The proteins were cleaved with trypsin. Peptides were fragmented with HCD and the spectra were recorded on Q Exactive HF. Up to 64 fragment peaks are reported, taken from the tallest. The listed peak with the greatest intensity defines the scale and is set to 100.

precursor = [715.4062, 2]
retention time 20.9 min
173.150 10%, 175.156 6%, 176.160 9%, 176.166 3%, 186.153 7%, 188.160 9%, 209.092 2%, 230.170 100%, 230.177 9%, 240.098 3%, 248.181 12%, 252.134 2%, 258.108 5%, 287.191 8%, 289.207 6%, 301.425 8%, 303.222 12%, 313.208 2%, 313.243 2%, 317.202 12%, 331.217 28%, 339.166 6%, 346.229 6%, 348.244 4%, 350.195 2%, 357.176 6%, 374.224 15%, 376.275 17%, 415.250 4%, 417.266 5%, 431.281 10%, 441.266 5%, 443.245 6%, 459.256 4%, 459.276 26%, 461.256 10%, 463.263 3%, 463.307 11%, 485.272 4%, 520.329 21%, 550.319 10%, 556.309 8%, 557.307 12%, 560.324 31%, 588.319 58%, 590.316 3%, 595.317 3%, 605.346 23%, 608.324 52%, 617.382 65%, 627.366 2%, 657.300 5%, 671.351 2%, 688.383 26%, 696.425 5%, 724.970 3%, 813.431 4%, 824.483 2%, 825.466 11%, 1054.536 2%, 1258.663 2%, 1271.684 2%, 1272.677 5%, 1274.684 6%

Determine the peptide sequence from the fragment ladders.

Precursor at m/z 715.4062 and 2+, hence neutral mass 1428.798 Da.

y series, read from the C-terminus, starting from water plus a proton (19.018):
y1 376.275: +357.257 = K(+229.16)
y2 463.307: +87.032 = S
y3 520.329: +57.022 = G
y4 617.382: +97.053 = P
From the last y ion up to MH+: 812.42 = residues not identified by this step

The b series goes from the N-terminus, and its starting value is a proton (1.007):
b1 331.217: +330.210 = T with the terminal +229.16
b2 459.276: +128.059 = Q
b3 588.319: +129.043 = E
b5 813.431: +225.112 = possibly P + Q
b? 1054.536: +241.105 = residues not identified by this step
Final b -> MH+ less water: 357.26 = K(+229.16)

Together the steps give [TMT6plex]-TQE<225.112>PGSK[TMT6plex], with each open stretch written as its mass.

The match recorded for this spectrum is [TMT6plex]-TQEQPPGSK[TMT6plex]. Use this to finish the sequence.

QP accounts for the 225.112 gap (calc. 225.111).
Whole peptide: calculated 1428.798 Da, measured 1428.798.

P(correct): 99%
Identified fragments:
mz,ion
230.170,cleaved tag
240.098,QE-H2O internal
252.134,PPG internal
258.108,QE internal
303.222,a1
331.217,b1
339.166,PPGS internal
376.275,y1
431.281,a2
441.266,b2-H2O
459.276,b2
463.307,y2
520.329,y3
560.324,a3
588.319,b3
617.382,y4
696.425,y5-H2O
813.431,b5
824.483,y6-H2O
825.466,y6-NH3
1054.536,b8